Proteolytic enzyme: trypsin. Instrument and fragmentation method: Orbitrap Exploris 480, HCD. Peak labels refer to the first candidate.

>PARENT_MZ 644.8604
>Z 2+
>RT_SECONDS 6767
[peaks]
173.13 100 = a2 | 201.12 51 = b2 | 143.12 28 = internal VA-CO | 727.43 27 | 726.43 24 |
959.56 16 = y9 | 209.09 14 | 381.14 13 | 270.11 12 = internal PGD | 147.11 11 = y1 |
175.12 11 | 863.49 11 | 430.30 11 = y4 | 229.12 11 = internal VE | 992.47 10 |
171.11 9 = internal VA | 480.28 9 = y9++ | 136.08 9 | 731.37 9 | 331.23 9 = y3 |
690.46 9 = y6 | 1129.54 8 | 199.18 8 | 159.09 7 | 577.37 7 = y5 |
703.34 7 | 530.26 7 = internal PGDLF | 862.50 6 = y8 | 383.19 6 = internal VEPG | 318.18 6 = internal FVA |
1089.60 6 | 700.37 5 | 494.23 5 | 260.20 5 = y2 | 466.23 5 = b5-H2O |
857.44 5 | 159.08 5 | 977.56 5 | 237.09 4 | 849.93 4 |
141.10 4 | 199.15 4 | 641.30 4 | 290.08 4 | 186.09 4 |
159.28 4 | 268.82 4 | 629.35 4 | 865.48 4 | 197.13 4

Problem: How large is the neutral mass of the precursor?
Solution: Multiplying (m/z − 1.00728) by 2 gives a neutral mass of 1287.706 Da.

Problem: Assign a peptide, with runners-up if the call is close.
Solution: {"TVEPGDLFVALK": "99%"}

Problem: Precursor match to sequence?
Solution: The calculated m/z equals 644.8610; accordingly, the error equals -0.9 ppm.

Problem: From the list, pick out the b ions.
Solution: b2.

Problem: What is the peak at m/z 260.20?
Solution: The m/z 260.20 peak is y2, meaning the last 2 residues (LK), charge 1+.

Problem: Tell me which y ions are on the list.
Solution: y1, y2, y3, y4, y5, y6, y8 and y9.